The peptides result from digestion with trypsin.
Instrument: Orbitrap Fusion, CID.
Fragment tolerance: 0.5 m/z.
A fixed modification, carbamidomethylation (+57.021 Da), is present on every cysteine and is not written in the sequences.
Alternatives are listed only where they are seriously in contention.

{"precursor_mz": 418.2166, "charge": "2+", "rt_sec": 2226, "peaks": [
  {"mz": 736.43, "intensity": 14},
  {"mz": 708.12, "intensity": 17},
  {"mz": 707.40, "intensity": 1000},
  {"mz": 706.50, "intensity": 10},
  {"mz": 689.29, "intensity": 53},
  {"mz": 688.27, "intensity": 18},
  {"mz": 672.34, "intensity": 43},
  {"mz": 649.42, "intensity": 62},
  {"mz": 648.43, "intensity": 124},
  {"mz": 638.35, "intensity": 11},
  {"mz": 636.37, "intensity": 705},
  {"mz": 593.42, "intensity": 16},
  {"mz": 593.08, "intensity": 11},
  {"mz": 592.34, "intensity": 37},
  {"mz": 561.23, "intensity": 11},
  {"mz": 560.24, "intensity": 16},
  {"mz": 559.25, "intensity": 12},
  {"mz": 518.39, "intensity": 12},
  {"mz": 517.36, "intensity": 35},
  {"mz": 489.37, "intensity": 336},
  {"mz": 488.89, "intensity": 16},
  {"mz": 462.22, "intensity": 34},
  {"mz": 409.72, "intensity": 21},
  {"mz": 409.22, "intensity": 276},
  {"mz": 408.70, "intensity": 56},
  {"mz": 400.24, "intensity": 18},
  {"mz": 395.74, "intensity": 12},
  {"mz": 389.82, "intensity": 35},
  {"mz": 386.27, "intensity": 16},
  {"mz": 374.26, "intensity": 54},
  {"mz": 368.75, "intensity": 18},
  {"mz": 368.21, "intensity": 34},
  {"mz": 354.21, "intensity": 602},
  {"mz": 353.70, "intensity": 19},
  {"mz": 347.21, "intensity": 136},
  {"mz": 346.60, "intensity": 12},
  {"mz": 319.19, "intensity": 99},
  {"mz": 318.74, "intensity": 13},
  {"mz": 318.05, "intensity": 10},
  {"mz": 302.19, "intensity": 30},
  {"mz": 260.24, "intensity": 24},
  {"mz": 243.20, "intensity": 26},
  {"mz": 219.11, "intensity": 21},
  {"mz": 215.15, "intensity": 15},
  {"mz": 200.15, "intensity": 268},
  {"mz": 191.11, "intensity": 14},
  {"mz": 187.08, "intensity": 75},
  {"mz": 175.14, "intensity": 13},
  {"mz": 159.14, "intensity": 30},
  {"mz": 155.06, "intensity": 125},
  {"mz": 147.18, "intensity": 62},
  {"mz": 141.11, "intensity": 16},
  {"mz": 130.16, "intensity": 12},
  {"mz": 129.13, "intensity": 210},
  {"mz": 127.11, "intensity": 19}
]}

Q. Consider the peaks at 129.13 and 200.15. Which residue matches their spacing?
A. Gap of 71.02 observed, consistent with residue mass 71.04 for alanine (A).

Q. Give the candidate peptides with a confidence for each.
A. GAAFDNIK 0.99

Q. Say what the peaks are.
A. y1 = 147.18, y2 = 260.24, y3 = 374.26, y4 = 489.37, y5 = 636.37, y6 = 707.40, y6^2 = 354.21, y7^2 = 389.82, b2 = 129.13, b3 = 200.15, b4 = 347.21, b5 = 462.22, y2-NH3 = 243.20, b7-NH3 = 672.34, parent-H2O^2 = 409.22

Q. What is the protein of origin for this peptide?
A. Uncharacterized protein (AB1Y20_008974, A0AB34K2I1), residues 28 to 35.

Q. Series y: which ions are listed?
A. y1, y2, y3, y4, y5, y6 and y7.

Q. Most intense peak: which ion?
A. The ion y6 accounts for m/z 707.40: the last 6 residues (AFDNIK), charge 1+.